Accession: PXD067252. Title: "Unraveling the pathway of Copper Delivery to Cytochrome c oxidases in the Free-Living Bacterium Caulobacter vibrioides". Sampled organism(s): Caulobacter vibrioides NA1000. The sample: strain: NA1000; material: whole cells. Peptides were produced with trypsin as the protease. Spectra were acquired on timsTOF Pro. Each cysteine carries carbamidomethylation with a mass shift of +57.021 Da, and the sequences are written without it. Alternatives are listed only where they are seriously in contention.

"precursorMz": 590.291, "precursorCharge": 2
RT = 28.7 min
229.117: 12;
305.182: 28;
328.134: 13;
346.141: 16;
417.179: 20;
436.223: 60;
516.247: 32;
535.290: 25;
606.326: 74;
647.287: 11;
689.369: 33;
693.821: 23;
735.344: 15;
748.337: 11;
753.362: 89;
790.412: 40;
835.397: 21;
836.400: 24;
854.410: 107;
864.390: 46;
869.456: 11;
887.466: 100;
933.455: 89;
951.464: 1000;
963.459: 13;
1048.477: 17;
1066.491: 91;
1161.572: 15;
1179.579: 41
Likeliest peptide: LDPTM[Oxidation]AVMTGK
Match confidence: very high, 99%
Share of listed intensity explained: 92%
Bond coverage: 8 of 10
From protein: Nonspecific lipid-transfer protein (CCNA_02337, A0A0H3CBU0)
Taxon: Caulobacter vibrioides
Order not fixed by the main ion series: T9-K11
What each peak is: 229.12 b2, 305.18 y3, 328.13 int PTM[Oxidation]-H2O, 346.14 int PTM[Oxidation], 417.18 int PTM[Oxidation]A, 436.22 y4, 516.25 int PTM[Oxidation]AV, 535.29 y5, 606.33 y6, 647.29 int PTM[Oxidation]AVM, 689.37 y7-CH4SO, 753.36 y7, 790.41 y8-CH4SO, 836.40 y8-H2O, 854.41 y8, 887.47 y9-CH4SO, 933.46 y9-H2O, 951.46 y9, 1048.48 y10-H2O, 1066.49 y10, 1179.58 precursor